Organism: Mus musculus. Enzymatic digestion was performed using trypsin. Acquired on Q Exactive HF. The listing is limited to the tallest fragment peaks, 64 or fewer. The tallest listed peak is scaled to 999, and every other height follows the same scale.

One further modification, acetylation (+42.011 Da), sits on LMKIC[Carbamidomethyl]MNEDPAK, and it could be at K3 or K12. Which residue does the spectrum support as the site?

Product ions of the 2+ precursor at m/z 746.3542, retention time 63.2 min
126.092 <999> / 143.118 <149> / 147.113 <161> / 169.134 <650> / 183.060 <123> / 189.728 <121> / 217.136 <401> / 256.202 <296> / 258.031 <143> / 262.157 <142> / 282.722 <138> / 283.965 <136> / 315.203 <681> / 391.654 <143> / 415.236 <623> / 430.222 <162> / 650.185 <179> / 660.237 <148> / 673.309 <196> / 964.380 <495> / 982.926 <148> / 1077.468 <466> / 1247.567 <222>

Assigned site K3: LMK[Acetyl]IC[Carbamidomethyl]MNEDPAK. A fit to y3+ at 315.203, b3+ at 415.236 and y8+ at 964.380 is obtained with K3 and not with K12.

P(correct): 99%
Fragment matches: 126.092 = imm K(ac)-NH3, 315.203 = y3+, 415.236 = b3+, 964.380 = y8+, 1077.468 = y9+, 217.136 = a2+, 1247.567 = y10+, 673.309 = y6+, 430.222 = y4+, 147.113 = y1+, 143.118 = imm K(ac)